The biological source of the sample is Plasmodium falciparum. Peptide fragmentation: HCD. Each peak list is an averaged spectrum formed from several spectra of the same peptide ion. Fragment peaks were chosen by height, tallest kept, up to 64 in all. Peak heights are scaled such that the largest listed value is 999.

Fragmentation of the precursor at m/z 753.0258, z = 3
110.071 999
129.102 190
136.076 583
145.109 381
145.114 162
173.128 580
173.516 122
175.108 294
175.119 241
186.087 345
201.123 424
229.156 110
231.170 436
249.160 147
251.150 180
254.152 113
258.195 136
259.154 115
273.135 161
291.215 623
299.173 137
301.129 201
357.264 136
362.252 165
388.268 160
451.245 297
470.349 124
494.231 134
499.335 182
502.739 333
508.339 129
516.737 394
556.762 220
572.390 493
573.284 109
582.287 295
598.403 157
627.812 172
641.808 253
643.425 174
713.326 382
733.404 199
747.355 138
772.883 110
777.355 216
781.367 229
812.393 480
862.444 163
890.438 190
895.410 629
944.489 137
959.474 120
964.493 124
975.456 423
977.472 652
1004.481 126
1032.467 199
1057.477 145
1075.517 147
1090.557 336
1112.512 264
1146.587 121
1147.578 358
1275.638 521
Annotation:
H immonium: 110.071
Y immonium: 136.076
whole tag: 145.109
b1: 258.195
y1: 291.215
y2: 451.245
internal ENHI: 494.231
b7²⁺: 516.737
y7²⁺: 556.762
b8²⁺: 573.284
y3: 582.287
b9²⁺: 641.808
y4: 713.326
p-NH3³⁺: 747.355
b5: 781.367
y5: 812.393
b6: 895.410
y6: 975.456
a7: 1004.481
b7: 1032.467
y7: 1112.512
Assignment: [iTRAQ4plex]-LC[Carbamidomethyl]SFENHIHYVMMC[Carbamidomethyl]K[iTRAQ4plex]
Reliability: 99%
Elemental formula: C93[13C]6H153N25[15N]2O25S4
Cleavages seen: 11 of 14
Stretches of unproven order: C2-E5